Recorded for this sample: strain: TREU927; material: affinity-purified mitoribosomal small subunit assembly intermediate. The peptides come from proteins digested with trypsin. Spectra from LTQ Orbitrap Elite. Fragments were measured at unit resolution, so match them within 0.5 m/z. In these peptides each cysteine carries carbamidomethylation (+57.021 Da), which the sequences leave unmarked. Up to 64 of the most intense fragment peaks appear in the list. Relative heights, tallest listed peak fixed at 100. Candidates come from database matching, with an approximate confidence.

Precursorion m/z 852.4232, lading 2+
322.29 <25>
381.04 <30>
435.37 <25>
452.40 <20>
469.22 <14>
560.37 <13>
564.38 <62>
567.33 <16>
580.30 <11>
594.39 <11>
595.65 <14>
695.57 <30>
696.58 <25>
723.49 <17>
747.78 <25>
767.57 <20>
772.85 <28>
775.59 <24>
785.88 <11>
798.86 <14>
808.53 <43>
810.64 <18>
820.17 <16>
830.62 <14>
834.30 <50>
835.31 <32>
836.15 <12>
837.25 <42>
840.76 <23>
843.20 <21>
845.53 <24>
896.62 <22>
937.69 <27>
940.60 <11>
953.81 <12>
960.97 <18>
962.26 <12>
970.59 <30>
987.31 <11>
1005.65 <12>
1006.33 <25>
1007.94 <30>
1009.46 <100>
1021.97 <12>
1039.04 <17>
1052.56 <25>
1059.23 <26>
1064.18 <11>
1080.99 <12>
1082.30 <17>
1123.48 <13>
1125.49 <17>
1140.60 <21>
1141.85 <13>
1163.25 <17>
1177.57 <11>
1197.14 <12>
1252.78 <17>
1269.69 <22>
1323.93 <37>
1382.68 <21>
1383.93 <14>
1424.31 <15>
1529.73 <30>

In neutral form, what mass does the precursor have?
1702.832 Da, found by subtracting 1.00728 from the m/z and multiplying the difference by 2.

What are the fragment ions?
322.29 [y2 +FR] | 564.38 [y4 +EL] | 695.57 [y5 +M] | 808.53 [y6 +L] | 937.69 [y7 +E] | 1252.78 [y10 +DEA] | 1323.93 [y11 +A] | 381.04 [b4] | 452.40 [b5 +A] | 567.33 [b6 +D] | 767.57 [b8 +EA] | 896.62 [b9 +E] | 1009.46 [b10 +L] | 1140.60 [b11 +M] | 1269.69 [b12 +E] | 1382.68 [b13 +L] | 1529.73 [b14 +F] | 435.37 [y3 or b5-NH3]

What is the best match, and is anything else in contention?
* [Gln->pyro-Glu]-QGLVADEAELMELFR (fairly confident)

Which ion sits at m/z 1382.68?
Peak m/z 1382.68 -> b13: the first 13 residues (QGLVADEAELMEL), charge 1+.

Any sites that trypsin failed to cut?
It has none.

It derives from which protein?
SAM-dependent MTase RsmB/NOP-type domain-containing protein (Tb05.3C6.540, Q582C3), residues 204 to 218.